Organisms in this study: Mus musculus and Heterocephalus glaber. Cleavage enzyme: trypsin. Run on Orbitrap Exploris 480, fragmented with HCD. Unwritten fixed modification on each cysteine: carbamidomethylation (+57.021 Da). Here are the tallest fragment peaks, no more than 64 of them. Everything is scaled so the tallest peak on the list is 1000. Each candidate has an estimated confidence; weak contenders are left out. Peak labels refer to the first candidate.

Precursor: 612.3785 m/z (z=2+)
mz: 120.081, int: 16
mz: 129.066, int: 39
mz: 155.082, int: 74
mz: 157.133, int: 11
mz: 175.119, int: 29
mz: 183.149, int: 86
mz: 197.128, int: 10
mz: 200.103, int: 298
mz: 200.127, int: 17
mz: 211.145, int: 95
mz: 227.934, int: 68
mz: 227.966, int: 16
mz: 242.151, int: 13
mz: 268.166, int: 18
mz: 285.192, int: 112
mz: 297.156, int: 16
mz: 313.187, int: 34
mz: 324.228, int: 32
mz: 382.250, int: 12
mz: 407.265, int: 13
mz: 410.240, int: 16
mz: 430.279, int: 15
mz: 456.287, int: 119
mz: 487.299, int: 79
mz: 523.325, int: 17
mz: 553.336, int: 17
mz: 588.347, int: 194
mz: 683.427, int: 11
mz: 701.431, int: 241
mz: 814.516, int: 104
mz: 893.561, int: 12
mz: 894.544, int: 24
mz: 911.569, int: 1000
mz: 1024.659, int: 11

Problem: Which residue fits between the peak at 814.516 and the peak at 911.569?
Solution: The residue matching the gap of 97.053 is proline (P), residue mass 97.053.

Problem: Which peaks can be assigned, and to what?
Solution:
* 129.066 = b2
* 175.119 = y1
* 183.149 = internal LP-CO
* 200.103 = b3
* 211.145 = internal LP
* 242.151 = internal GAL
* 285.192 = a4
* 313.187 = b4
* 324.228 = internal LPL
* 410.240 = b5
* 430.279 = y4
* 456.287 = y9^2+
* 487.299 = y5
* 523.325 = b6
* 553.336 = internal PLLTGA
* 588.347 = y6
* 683.427 = y7-H2O
* 701.431 = y7
* 814.516 = y8
* 893.561 = y9-H2O
* 894.544 = y9-NH3
* 911.569 = y9
* 1024.659 = y10

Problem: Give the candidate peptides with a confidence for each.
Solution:
  AGALPLLTGAIAR (prob. 0.99)